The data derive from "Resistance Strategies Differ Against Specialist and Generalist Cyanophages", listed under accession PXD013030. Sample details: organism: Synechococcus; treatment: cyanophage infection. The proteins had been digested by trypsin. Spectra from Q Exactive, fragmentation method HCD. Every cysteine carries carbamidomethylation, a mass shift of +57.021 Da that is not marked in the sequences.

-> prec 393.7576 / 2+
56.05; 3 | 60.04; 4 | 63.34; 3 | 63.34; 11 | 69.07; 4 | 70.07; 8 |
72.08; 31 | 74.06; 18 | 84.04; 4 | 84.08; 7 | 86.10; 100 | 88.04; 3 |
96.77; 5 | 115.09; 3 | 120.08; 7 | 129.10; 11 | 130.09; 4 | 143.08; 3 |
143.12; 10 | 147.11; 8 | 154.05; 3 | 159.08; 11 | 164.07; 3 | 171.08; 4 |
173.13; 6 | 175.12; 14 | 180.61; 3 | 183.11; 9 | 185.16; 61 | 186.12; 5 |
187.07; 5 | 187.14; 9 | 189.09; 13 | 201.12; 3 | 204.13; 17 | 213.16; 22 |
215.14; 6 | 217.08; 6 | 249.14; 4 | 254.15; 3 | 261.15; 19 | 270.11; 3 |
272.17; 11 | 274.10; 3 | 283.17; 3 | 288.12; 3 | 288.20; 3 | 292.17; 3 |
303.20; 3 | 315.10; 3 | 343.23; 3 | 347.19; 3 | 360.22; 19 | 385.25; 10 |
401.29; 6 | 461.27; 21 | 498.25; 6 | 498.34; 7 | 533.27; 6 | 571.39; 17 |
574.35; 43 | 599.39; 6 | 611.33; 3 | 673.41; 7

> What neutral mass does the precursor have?
Subtract 1.00728 from the m/z and multiply the result by 2: 785.501 Da.

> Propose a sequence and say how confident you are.
LVITGVGK 99%

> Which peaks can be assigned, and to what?
72.08	V immonium
74.06	T immonium
84.08	K-NH3 immonium
86.10	L/I immonium
129.10	y1-H2O
130.09	y1-NH3
147.11	y1
159.08	TG internal
180.61	y4++
185.16	a2
186.12	y2-H2O
187.14	IT-CO internal
204.13	y2
213.16	b2
215.14	IT internal
303.20	y3
360.22	y4
461.27	y5
574.35	y6

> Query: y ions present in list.
y1, y2, y3, y4, y5 and y6.

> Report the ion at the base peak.
Ion L/I immonium is the peak at m/z 86.10: the immonium ion of leucine or isoleucine.